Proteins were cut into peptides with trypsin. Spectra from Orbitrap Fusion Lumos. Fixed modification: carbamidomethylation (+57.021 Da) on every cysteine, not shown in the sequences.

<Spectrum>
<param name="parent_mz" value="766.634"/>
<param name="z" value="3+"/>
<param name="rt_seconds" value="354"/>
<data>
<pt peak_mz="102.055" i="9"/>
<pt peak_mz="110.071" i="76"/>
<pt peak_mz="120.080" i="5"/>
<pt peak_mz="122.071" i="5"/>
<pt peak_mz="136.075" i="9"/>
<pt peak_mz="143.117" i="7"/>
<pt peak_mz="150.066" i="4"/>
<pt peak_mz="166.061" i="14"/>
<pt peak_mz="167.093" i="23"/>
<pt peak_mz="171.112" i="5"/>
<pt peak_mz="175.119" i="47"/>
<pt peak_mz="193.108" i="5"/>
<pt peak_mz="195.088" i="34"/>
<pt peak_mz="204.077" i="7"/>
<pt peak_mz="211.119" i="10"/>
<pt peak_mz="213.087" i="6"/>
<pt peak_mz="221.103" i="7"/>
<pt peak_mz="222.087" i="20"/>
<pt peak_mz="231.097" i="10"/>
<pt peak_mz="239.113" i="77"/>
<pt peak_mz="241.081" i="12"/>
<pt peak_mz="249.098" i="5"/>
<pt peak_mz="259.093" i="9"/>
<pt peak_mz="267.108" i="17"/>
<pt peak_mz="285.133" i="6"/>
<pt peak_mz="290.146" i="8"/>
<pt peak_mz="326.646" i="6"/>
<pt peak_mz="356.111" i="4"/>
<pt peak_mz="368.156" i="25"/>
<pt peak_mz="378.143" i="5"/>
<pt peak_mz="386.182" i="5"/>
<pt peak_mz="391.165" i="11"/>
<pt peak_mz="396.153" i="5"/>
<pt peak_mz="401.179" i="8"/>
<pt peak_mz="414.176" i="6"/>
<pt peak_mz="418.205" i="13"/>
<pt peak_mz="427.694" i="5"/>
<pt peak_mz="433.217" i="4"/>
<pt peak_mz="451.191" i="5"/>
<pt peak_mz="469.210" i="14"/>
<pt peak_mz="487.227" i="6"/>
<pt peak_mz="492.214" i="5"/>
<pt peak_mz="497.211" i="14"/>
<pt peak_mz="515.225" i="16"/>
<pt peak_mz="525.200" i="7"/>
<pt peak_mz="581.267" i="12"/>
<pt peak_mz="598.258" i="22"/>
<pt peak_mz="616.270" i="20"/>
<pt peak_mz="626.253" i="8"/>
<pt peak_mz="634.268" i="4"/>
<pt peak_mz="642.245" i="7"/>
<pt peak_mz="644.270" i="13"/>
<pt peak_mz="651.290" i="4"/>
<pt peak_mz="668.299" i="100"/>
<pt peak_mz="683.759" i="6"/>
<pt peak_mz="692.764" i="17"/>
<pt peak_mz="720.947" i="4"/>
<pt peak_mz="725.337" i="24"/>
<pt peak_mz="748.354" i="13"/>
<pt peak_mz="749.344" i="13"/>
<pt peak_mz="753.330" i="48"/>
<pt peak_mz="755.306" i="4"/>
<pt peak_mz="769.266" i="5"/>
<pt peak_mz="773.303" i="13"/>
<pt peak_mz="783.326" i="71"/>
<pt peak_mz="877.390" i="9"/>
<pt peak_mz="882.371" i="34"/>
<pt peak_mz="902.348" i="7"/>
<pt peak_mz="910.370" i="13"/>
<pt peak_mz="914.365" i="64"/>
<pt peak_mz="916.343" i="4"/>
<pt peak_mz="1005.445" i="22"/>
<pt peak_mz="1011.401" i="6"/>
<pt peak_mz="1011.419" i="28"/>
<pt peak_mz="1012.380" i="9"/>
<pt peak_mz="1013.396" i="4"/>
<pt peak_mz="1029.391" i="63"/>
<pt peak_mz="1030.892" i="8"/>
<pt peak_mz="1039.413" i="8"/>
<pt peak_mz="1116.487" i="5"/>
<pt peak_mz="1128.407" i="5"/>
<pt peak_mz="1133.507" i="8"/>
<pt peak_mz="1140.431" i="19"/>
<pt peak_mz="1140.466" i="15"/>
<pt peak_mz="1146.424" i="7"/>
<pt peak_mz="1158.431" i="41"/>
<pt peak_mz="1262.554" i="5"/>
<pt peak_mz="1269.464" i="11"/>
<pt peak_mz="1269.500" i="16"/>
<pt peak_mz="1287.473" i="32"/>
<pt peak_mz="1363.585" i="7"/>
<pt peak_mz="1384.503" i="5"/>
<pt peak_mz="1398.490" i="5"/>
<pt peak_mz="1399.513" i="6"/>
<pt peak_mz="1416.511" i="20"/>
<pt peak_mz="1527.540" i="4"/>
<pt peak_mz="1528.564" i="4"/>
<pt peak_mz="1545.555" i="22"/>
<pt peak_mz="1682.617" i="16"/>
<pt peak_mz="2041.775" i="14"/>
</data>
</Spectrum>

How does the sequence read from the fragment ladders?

The precursor's neutral mass is 2296.880 Da, given m/z 766.634 and charge 3+.

Series: y; read from: C-terminus; start: water plus a proton (19.018):
y1 175.119: +156.101 = R
y2 290.146: +115.027 = D
y3 418.205: +128.059 = Q
y4 581.267: +163.062 = Y
y5 668.299: +87.032 = S
y6 783.326: +115.027 = D
y7 914.365: +131.039 = M
y8 1029.391: +115.026 = D
y9 1158.431: +129.040 = E
y10 1287.473: +129.042 = E
y11 1416.511: +129.038 = E
y12 1545.555: +129.044 = E
y13 1682.617: +137.062 = H
The last y ion falls 615.27 short of MH+, which corresponds to unidentified residues

For the b series, read from the N-terminus and start from a proton (1.007):
b2 239.113: +238.106 = possibly H + T
b3 368.156: +129.043 = E
b5 616.270: +248.114 = possibly F + T
b6 753.330: +137.060 = H
b7 882.371: +129.041 = E
b8 1011.419: +129.048 = E
b9 1140.466: +129.047 = E
b10 1269.500: +129.034 = E

Putting the steps together: <gap 238.106>E<gap 248.114>HEEEEDMDSYQDR. This is not a full sequence.

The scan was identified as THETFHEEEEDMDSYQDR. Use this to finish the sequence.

238.106 Da is TH, whose residues add up to 238.107.
248.114 Da is TF, whose residues add up to 248.116.
Peptide mass: 2296.881 Da (calculated).

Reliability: 99%
Peak labels: immonium E 102.055; immonium H 110.071; immonium F 120.080; immonium Y 136.075; y(1) 175.119; a(2) 211.119; internal ET-18 213.087; b(2)-18 221.103; internal ET 231.097; b(2) 239.113; internal EE-18 241.081; internal HE-18 249.098; internal EE 259.093; internal HE 267.108; internal FH 285.133; y(2) 290.146; b(3) 368.156; internal HEE-18 378.143; internal TFH 386.182; internal HEE 396.153; y(3)-17 401.179; internal FHE 414.176; y(3) 418.205; b(4)-18 451.191; b(8)-18^2 497.211; internal HETF 515.225; y(4) 581.267; b(5)-18 598.258; b(5) 616.270; b(10)-18^2 626.253; y(5) 668.299; b(11)-18^2 683.759; b(11)^2 692.764; a(6) 725.337; b(6) 753.330; y(6) 783.326; b(7) 882.371; y(7) 914.365; b(8) 1011.419; y(8) 1029.391; y(9)-18 1140.431; b(9) 1140.466; y(9) 1158.431; y(10)-18 1269.464; b(10) 1269.500; y(10) 1287.473; y(11) 1416.511; y(12)-18 1527.540; y(12) 1545.555; y(13) 1682.617; y(16)-18 2041.775